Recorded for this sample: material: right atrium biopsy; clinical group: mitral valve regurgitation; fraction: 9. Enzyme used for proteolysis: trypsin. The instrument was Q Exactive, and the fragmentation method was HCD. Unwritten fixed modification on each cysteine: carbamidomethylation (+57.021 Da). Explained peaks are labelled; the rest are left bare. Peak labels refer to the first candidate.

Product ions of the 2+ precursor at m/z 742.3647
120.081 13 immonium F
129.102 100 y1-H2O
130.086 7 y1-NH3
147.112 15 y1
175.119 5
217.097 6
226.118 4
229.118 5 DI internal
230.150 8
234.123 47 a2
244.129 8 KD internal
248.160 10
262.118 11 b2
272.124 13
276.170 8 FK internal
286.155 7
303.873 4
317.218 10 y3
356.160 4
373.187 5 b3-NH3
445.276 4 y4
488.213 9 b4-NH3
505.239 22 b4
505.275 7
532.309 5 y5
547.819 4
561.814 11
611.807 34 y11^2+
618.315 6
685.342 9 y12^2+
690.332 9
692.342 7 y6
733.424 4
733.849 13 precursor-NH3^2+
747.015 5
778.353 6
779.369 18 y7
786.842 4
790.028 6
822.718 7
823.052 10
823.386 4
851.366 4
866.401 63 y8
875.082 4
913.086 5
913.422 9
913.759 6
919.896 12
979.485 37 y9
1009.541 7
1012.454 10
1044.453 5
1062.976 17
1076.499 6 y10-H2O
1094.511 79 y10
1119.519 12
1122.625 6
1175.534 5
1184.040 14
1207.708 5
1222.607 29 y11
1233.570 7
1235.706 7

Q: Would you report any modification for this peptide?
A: No.

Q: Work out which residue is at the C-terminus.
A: It is lysine (K).

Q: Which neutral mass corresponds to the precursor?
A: Applying (m/z − 1.00728) × 2 yields 1482.715 Da.

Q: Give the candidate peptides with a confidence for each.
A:
1. NFKDISSCSQGIK (high, 99%)

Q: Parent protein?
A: TBC1 domain family member 4 (TBC1D4, O60343), residues 381 to 393.

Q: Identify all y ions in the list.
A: y1, y3, y4, y5, y6, y7, y8, y9, y10, y11 and y12.

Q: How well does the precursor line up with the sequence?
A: The theoretical value, m/z 742.3641, yields a relative error of +0.8 ppm.